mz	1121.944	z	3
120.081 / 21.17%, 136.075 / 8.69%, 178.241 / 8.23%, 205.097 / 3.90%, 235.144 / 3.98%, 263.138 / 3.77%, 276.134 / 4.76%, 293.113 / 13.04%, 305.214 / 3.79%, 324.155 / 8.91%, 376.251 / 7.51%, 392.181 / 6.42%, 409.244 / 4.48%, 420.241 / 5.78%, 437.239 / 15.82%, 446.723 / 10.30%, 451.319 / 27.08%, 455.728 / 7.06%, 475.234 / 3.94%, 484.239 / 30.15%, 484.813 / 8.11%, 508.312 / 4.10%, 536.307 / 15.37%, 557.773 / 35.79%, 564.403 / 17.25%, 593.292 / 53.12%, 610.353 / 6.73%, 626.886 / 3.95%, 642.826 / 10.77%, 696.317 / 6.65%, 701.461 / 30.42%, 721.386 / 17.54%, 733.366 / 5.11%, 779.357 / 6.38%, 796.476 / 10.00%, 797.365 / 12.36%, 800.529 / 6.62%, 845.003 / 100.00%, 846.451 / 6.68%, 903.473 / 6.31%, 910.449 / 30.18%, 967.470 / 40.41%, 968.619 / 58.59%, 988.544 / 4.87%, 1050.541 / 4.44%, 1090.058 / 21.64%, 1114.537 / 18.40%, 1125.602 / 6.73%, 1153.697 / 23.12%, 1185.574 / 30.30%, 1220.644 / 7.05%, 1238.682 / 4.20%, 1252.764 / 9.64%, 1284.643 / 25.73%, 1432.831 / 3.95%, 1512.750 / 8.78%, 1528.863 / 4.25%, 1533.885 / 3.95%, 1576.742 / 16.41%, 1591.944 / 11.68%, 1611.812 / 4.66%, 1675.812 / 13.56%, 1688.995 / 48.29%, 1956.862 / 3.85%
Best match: (tmtpro)-DM(ox)ETIGFAVYEVPPELVGQPAVHLK(tmtpro) (prob. 0.99)
PTMs: a TMTpro tag on the N-terminus, oxidation on M2 and a TMTpro tag on K25 | Calculated mass: 3362.8081 Da | Explained intensity: 74% | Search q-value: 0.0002
Matched peaks: [(120.081, "immonium F"), (136.075, "immonium Y"), (205.097, "internal GF"), (235.144, "internal VY-CO"), (263.138, "internal VY"), (276.134, "internal GFA"), (293.113, "internal YE"), (305.214, "intact tag"), (324.155, "internal PPE"), (392.181, "internal VYE"), (420.241, "b1"), (437.239, "internal PPEL"), (451.319, "y1"), (484.813, "y6++"), (536.307, "internal PPELV"), (564.403, "y2"), (626.886, "y9++"), (696.317, "b3"), (701.461, "y3"), (733.366, "b4-CH4SO"), (779.357, "b4-H2O"), (796.476, "y12++"), (797.365, "b4"), (800.529, "y4"), (845.003, "y13++"), (846.451, "b5-CH4SO"), (903.473, "b6-CH4SO"), (910.449, "b5"), (967.470, "b6"), (968.619, "y6"), (1050.541, "b7-CH4SO"), (1114.537, "b7"), (1153.697, "y8"), (1185.574, "b8"), (1220.644, "b9-CH4SO"), (1252.764, "y9"), (1284.643, "b9"), (1512.750, "b11-CH4SO"), (1576.742, "b11"), (1591.944, "y12"), (1611.812, "b12-CH4SO"), (1675.812, "b12"), (1688.995, "y13")]

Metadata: Sample: Homo sapiens. Sample details: strain: GSC456; material: glioblastoma stem cells; health: glioblastoma; fraction: 04. The digestion used trypsin. Instrument = Orbitrap Fusion Lumos; fragmentation = HCD.